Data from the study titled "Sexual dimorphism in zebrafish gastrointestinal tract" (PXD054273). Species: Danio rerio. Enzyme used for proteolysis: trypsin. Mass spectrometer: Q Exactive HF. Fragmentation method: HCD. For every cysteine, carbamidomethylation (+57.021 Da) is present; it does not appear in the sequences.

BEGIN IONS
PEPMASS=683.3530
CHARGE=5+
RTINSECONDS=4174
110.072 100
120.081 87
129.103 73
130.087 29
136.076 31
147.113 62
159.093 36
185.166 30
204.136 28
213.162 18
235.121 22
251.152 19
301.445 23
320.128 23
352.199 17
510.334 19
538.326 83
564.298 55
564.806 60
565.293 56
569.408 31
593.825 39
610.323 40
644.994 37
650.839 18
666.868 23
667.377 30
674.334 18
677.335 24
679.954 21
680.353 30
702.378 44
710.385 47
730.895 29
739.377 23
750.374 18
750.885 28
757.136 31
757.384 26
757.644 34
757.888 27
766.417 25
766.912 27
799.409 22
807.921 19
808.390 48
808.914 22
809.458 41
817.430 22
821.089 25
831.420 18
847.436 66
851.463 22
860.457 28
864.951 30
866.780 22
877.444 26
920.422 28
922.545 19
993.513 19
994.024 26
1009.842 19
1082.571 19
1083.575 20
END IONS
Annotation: 147.113 y1 +K; 702.378 y6; 593.825 y10++; 847.436 y14++; 565.293 y14+++; 710.385 b6; 809.458 b7 +V; 922.545 b8 +I; 1082.571 b9 +C; 610.323 b10++ +H; 666.868 b11++ +I; 730.895 b12++ +Q; 766.417 b13++ +A; 860.457 b15++ +TS; 821.089 b21+++; 866.780 b22+++ +H; 129.103 y1-H2O; 130.087 y1-NH3; 757.888 b13-NH3++; 807.921 b14-H2O++; 851.463 b15-H2O++; 679.954 precursor-NH3^5; 110.072 immonium H; 1083.575 b9 iso1
Interpretation: LRPEVDVICHIQATSPCLHPHHINEALQK, 99%
Elemental formula: C148H238N46O43S2
Monoisotopic mass: 3411.7292 Da
Precursor mass error: -0.2 ppm
Matched intensity: 43%
Bond coverage: 14 of 28
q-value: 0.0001
Protein: N-acylneuraminate cytidylyltransferase B (cmasb, H9BFW7)
Protein's organism: Danio rerio